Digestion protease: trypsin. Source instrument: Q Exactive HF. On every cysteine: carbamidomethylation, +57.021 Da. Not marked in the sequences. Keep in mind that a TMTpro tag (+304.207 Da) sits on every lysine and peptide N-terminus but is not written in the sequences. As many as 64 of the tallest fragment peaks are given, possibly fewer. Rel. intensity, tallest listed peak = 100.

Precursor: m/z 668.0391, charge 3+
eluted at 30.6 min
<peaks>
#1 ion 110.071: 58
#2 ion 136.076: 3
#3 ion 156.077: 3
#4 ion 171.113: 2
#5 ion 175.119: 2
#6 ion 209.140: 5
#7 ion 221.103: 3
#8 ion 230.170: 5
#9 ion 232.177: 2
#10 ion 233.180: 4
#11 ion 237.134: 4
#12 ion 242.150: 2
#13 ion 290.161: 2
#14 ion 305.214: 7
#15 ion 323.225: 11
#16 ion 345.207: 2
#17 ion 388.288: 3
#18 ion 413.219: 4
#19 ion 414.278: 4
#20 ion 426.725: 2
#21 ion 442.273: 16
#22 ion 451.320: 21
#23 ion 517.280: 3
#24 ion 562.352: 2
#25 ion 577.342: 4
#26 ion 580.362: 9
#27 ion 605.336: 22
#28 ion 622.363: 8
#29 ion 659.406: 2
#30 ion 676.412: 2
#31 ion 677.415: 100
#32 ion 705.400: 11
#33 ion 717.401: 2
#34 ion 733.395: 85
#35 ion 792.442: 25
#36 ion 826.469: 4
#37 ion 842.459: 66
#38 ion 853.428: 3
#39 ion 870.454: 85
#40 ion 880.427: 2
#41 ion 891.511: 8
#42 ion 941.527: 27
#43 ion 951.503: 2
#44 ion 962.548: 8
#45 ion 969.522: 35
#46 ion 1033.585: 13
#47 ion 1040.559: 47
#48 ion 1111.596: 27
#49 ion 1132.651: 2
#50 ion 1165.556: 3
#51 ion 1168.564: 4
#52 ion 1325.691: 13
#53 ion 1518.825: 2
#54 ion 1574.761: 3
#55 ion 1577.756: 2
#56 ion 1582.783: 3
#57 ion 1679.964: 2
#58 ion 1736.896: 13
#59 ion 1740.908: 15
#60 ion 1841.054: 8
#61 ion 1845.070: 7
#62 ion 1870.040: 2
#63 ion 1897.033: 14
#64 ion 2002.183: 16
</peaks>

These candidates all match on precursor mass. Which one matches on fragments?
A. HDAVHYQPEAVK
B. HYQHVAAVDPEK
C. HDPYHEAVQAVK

(B)
b and y ions matched to peaks: 2 for A, 16 for B and 2 for C.

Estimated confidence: 0.99
Peak labels: y3 = 677.415; b4 = 870.454; b3 = 733.395; a4 = 842.459; immonium H = 110.071; b6 = 1040.559; b5 = 969.522; a5 = 941.527; b7 = 1111.596; y4 = 792.442; b2 = 605.336; y1 = 451.320; b1 = 442.273; y7 = 1033.585; b9 = 1325.691; a3 = 705.400; y2 = 580.362; y6 = 962.548; y5 = 891.511; intact tag = 305.214; internal HV-28 = 209.140; a2 = 577.342; a1 = 414.278; internal HV = 237.134; immonium Y = 136.076; b4-17 = 853.428; y3-18 = 659.406; b5-18 = 951.503; b4-18(2+) = 426.725; y2-18 = 562.352; internal VA = 171.113; y8 = 1132.651; internal VAA = 242.150